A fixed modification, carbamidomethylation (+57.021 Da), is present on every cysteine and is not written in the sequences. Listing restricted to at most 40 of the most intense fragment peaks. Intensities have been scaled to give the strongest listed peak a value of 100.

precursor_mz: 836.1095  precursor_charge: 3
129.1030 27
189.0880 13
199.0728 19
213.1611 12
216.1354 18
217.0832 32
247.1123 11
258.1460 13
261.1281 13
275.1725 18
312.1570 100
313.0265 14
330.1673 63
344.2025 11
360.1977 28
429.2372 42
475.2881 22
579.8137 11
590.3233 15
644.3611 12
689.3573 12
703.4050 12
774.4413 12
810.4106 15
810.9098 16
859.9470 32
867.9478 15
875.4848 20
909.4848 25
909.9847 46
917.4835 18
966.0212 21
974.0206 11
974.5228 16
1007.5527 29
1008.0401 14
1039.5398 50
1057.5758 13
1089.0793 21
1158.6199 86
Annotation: y2 +QK 275.17, y4 +SL 475.29, y5 +D 590.32, y6 +L 703.41, y7 +A 774.44, y8 +T 875.48, y10 +PW 1158.62, y10++ 579.81, y14++ 810.41, y15++ +V 859.95, y16++ +V 909.48, y17++ +L 966.02, y18++ +M(+15.99) 1039.54, y19++ +V 1089.08, b2 +DT 217.08, b3 +L 330.17, b4 +V 429.24, b6 +M(+15.99)L 689.36, y1-H2O 129.10, y2-NH3 258.15, b2-H2O 199.07, b3-H2O 312.16, a2 189.09, int LV 213.16, int SK 216.14, int VM(+15.99) 247.11, int M(+15.99)L 261.13, int LVM(+15.99) 360.20, y14++ isotope 810.91, y16++ isotope 909.98
Best candidate: DTLVM(+15.99)LVVDMSKPWTALDSLQK (high, 95%)
PTMs: oxidation on M5
Calculated monoisotopic mass: 2505.2859 Da
Precursor mass error: +8.3 ppm
Share of listed intensity explained: 84%
Backbone bonds with an ion: 14 of 21
Protein: Cytoplasmic dynein 1 light intermediate chain 1 (DYNC1LI1, Q9Y6G9)
Organism: Homo sapiens
Precursor neutral mass: 2505.307 Da
Stretches of unproven order: D1-T2, D9-K12, P13-W14, S19-L20, Q21-K22

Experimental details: Taxon: Homo sapiens. The proteins had been digested by trypsin. The experiment used HCD for fragmentation.